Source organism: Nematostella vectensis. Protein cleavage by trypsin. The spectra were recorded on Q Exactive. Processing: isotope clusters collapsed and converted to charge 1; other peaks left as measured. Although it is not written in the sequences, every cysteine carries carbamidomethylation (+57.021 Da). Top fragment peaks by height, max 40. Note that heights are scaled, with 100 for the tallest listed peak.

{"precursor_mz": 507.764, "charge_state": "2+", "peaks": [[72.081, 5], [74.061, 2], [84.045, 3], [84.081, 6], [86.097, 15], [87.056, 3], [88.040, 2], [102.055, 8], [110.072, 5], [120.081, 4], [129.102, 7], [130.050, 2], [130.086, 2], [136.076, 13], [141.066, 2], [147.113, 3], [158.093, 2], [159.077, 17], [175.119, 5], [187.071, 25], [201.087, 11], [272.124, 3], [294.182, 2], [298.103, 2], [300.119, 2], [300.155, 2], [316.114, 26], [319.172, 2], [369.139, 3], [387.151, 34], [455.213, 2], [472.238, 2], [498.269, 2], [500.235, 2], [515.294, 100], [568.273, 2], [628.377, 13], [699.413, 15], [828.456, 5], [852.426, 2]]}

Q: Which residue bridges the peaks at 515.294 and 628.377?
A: They sit 113.083 apart, and that matches leucine or isoleucine (L/I) (residue mass 113.084).

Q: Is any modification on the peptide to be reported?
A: No modification to report.

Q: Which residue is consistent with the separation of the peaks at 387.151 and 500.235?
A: That is a gap of 113.084, so it matches leucine or isoleucine (L/I) (residue mass 113.084).

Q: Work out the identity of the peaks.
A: y1 +R (175.119), y3 +GS (319.172), y5 +PV (515.294), y6 +I (628.377), y7 +A (699.413), y8 +E (828.456), b2 +DA (187.071), b3 +E (316.114), b4 +A (387.151), b5 +I (500.235), y1-NH3 (158.093), y5-NH3 (498.269), b3-H2O (298.103), b4-H2O (369.139), a1 (88.040), a2 (159.077), a5 (472.238), internal-AE (201.087), internal-AEA (272.124), Imm-V (72.081), Imm-E-H2O (84.045), Imm-L/I (86.097), Imm-E (102.055)

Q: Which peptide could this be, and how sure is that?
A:
1. DAEAIPVGSR (99%)

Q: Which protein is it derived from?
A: CAP-Gly domain-containing protein (NEMVEDRAFT_v1g186704, A7S7S7), residues 154 to 163.

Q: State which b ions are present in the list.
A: b2, b3, b4 and b5.

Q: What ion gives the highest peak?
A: Peak at m/z 515.294, assigned y5: the last 5 residues (PVGSR), charge 1+.